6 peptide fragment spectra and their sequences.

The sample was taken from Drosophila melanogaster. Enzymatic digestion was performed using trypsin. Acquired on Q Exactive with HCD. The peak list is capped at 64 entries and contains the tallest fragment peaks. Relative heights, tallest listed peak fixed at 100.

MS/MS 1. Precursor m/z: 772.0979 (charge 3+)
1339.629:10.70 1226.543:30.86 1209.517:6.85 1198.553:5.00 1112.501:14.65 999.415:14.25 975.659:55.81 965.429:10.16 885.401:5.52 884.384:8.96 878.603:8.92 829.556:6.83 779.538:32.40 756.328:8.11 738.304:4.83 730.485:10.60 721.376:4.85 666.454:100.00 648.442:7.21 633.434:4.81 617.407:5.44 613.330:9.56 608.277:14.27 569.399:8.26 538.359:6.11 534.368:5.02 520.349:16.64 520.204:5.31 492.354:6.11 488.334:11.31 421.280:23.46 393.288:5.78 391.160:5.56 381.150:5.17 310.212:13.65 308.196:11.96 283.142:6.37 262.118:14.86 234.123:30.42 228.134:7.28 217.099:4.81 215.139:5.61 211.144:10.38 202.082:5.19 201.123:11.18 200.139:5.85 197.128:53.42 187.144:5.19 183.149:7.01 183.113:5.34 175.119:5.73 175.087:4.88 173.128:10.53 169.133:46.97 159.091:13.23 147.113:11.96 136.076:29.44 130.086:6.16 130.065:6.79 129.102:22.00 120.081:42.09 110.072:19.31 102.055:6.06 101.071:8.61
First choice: NFEEVHQDLNIPVLPPLLVK
Est. probability: 0.99
Molecular formula: C108H172N26O30
Neutral mass: 2313.272 Da
Ion assignments: 147.113 (y1), 569.399 (y5), 666.454 (y6), 779.538 (y7), 878.603 (y8), 975.659 (y9), 488.334 (y9^2), 262.118 (b2), 391.160 (b3), 520.204 (b4), 756.328 (b6), 884.384 (b7), 999.415 (b8), 1112.501 (b9), 1226.543 (b10), 1339.629 (b11), 129.102 (y1-H2O), 130.086 (y1-NH3), 1209.517 (b10-NH3), 234.123 (a2), 1198.553 (a10), 169.133 (internal-PV-CO), 183.149 (internal-IP-CO), 197.128 (internal-PV), 200.139 (internal-LN-CO), 211.144 (internal-IP), 228.134 (internal-LN), 308.196 (internal-LPP), 310.212 (internal-IPV), 381.150 (internal-HQD), 421.280 (internal-LPPL), 520.349 (internal-PPLLV), 101.071 (imm(Q)), 102.055 (imm(E)), 110.072 (imm(H)), 120.081 (imm(F))

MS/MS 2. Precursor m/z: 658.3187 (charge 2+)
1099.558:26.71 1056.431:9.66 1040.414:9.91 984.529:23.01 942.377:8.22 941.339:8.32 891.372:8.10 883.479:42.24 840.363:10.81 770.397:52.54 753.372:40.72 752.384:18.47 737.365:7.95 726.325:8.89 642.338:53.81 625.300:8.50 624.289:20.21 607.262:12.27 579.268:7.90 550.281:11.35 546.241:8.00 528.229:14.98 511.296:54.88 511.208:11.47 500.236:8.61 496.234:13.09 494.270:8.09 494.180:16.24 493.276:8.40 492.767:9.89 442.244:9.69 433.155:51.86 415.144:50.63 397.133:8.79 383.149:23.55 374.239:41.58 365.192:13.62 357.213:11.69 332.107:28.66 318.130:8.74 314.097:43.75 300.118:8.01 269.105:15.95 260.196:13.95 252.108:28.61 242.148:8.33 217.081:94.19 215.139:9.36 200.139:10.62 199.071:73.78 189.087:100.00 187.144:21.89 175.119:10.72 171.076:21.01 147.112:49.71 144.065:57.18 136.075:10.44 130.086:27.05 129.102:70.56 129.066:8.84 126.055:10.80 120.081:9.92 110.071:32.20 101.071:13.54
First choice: DTDTLQMHNIK
Est. probability: 0.99
Molecular formula: C54H90N16O20S
Neutral mass: 1314.623 Da
Ion assignments: 147.112 (y1), 260.196 (y2), 374.239 (y3), 511.296 (y4), 642.338 (y5), 770.397 (y6), 883.479 (y7), 442.244 (y7^2), 984.529 (y8), 492.767 (y8^2), 1099.558 (y9), 550.281 (y9^2), 217.081 (b2), 332.107 (b3), 433.155 (b4), 546.241 (b5), 1056.431 (b9), 129.102 (y1-H2O), 130.086 (y1-NH3), 357.213 (y3-NH3), 494.270 (y4-NH3), 753.372 (y6-NH3), 199.071 (b2-H2O), 314.097 (b3-H2O), 415.144 (b4-H2O), 528.229 (b5-H2O), 189.087 (a2), 187.144 (internal-TL-CO), 215.139 (internal-TL), 242.148 (internal-LQ), 252.108 (internal-HN), 269.105 (internal-MH), 300.118 (internal-TDT-H2O), 318.130 (internal-TDT), 365.192 (internal-HNI), 383.149 (internal-MHN), 496.234 (internal-MHNI), 511.208 (internal-QMHN), 101.071 (imm(Q)), 110.071 (imm(H))

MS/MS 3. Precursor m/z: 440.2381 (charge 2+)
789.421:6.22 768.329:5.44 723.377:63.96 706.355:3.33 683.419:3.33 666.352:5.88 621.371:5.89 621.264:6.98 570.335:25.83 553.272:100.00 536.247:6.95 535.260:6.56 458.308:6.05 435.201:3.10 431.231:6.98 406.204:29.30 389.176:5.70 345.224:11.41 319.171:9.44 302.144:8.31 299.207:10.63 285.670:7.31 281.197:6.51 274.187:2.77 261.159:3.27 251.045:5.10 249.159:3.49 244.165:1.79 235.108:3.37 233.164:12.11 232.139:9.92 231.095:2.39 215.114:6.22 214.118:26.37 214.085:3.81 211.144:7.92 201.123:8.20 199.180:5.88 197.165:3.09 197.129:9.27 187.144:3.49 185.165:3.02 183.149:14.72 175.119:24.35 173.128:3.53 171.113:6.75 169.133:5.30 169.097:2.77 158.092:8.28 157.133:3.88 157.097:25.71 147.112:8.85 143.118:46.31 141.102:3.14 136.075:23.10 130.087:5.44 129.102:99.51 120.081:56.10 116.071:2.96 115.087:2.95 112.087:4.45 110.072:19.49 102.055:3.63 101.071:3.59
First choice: GVGIFSSGR
Est. probability: 0.99
Molecular formula: C38H62N12O12
Neutral mass: 878.462 Da
Ion assignments: 175.119 (y1), 232.139 (y2), 319.171 (y3), 406.204 (y4), 553.272 (y5), 666.352 (y6), 723.377 (y7), 157.097 (b2), 214.118 (b3), 158.092 (y1-NH3), 215.114 (y2-NH3), 302.144 (y3-NH3), 389.176 (y4-NH3), 535.260 (y5-H2O), 536.247 (y5-NH3), 706.355 (y7-NH3), 129.102 (a2), 431.231 (parent-H2O^2), 143.118 (internal-GI-CO), 171.113 (internal-GI), 233.164 (internal-IF-CO), 235.108 (internal-FS), 261.159 (internal-IF), 112.087 (imm(R-NH3)), 120.081 (imm(F))

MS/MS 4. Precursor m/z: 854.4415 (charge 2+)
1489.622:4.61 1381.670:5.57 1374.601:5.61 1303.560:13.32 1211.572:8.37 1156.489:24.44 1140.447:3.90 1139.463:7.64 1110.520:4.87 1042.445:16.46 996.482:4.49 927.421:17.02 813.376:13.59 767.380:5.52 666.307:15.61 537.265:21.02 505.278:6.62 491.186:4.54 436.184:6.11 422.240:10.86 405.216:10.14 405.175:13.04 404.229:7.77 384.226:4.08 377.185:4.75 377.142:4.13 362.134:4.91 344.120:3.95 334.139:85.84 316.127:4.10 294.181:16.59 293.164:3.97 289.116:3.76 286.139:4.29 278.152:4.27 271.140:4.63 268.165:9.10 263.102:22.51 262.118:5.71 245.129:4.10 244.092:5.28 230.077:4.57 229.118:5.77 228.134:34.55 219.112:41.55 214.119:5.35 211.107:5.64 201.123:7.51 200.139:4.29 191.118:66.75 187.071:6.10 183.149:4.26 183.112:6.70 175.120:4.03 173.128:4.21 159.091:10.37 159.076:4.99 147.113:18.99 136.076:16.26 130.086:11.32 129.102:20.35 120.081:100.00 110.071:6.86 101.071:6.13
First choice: LNVGLTNTQFDNLMK
Est. probability: 0.99
Molecular formula: C74H122N20O24S
Neutral mass: 1706.868 Da
Ion assignments: 147.113 (y1), 278.152 (y2), 505.278 (y4), 767.380 (y6), 996.482 (y8), 1110.520 (y9), 1211.572 (y10), 1381.670 (y12), 228.134 (b2), 384.226 (b4), 129.102 (y1-H2O), 130.086 (y1-NH3), 211.107 (b2-NH3), 200.139 (a2), 271.140 (internal-NVG), 377.142 (internal-FDN), 101.071 (imm(Q)), 120.081 (imm(F))

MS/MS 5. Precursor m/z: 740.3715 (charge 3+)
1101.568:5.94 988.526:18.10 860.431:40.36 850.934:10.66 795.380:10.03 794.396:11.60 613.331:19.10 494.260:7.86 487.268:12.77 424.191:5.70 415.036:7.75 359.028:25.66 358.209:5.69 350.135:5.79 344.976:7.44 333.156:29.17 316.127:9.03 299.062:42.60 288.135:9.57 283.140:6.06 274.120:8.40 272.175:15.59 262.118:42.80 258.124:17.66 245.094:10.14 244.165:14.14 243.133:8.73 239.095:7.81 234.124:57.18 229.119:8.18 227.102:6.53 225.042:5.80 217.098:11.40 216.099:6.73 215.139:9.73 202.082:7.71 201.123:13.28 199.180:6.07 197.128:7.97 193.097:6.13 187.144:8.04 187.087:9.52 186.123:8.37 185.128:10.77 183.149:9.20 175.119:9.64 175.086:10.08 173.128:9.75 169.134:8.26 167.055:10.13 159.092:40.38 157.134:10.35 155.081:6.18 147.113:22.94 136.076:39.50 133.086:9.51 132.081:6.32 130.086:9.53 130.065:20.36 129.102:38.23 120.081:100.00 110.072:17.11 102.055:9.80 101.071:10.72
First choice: NFAWIEENNIKPFEGPWK
Est. probability: 0.90
Molecular formula: C106H147N25O28
Neutral mass: 2218.093 Da
Ion assignments: 147.113 (y1), 487.268 (y4), 860.431 (y7), 988.526 (y8), 794.396 (y13^2), 850.934 (y14^2), 262.118 (b2), 333.156 (b3), 129.102 (y1-H2O), 130.086 (y1-NH3), 245.094 (b2-NH3), 316.127 (b3-NH3), 234.124 (a2), 155.081 (internal-GP), 215.139 (internal-IE-CO), 243.133 (internal-IE), 258.124 (internal-AW), 102.055 (imm(E)), 120.081 (imm(F)), 159.092 (imm(W))

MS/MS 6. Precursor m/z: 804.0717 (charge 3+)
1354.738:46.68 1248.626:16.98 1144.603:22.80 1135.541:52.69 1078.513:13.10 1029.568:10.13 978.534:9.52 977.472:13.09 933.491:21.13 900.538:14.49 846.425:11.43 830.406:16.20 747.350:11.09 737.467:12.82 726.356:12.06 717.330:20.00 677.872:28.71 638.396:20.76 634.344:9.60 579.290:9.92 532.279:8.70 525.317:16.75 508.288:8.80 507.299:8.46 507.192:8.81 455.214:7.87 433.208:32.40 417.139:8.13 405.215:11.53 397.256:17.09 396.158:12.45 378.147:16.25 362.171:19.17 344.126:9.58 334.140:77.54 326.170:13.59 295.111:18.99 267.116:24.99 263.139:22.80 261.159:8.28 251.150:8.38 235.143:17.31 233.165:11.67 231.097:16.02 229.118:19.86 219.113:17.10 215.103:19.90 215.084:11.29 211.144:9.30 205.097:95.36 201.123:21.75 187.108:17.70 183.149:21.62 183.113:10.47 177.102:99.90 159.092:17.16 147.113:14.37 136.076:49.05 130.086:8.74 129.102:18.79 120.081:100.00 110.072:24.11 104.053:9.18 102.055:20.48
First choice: GFEVVYMTEPIDEYVIQHLK
Est. probability: 0.99
Molecular formula: C112H168N24O33S
Neutral mass: 2409.193 Da
Ion assignments: 147.113 (y1), 397.256 (y3), 525.317 (y4), 638.396 (y5), 737.467 (y6), 900.538 (y7), 1029.568 (y8), 1144.603 (y9), 1354.738 (y11), 677.872 (y11^2), 205.097 (b2), 334.140 (b3), 433.208 (b4), 532.279 (b5), 129.102 (y1-H2O), 130.086 (y1-NH3), 508.288 (y4-NH3), 177.102 (a2), 405.215 (a4), 183.149 (internal-PI-CO), 201.123 (internal-EV-CO), 211.144 (internal-PI), 229.118 (internal-EV), 231.097 (internal-TE), 235.143 (internal-VY-CO), 251.150 (internal-HL), 263.139 (internal-VY), 267.116 (internal-YM-CO), 295.111 (internal-YM), 326.170 (internal-PID), 378.147 (internal-YMT-H2O), 396.158 (internal-YMT), 455.214 (internal-EPID), 102.055 (imm(E)), 104.053 (imm(M)), 110.072 (imm(H)), 120.081 (imm(F)), 136.076 (imm(Y))